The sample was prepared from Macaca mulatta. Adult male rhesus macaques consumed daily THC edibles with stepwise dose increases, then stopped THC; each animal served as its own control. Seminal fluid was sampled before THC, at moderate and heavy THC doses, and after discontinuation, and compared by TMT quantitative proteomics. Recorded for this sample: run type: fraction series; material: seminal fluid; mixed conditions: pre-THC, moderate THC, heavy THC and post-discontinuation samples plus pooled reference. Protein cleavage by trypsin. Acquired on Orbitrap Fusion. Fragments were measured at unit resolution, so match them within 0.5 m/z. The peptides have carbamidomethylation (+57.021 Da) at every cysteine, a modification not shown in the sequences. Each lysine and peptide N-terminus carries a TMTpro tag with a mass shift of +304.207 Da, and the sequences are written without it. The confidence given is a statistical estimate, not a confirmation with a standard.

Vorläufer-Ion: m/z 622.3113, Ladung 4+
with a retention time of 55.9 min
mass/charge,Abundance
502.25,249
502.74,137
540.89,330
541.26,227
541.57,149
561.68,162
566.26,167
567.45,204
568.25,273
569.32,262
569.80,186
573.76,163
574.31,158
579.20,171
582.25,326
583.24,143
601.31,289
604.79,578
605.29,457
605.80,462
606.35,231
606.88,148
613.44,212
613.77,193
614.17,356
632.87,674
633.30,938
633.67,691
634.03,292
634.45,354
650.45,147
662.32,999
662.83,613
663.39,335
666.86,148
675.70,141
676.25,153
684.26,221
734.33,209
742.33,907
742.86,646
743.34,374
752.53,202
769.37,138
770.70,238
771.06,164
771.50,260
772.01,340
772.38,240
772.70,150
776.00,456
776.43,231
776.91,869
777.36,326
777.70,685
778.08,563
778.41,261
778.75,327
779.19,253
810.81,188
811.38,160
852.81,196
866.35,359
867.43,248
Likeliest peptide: FNWNHCGEMAPACKR (0.98)
Modified residues: only the fixed ones
Formula: C95[13C]14H166N28[15N]4O28S3
Theoretical neutral mass: 2485.2063 Da
Bonds covered: 6 of 14
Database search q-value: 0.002
From protein: Folate receptor alpha (FOLR1, F7BP60)
Location: 84-98
Observed mass: 2485.216 Da
Order taken from the database: F1-N2, G7-A10, P11-R15
Fragment assignments:
566.26: b2+
662.32: y9++
742.33: y10++
752.53: b3+
776.43: b10++
866.35: b4+
867.43: b4+ isotope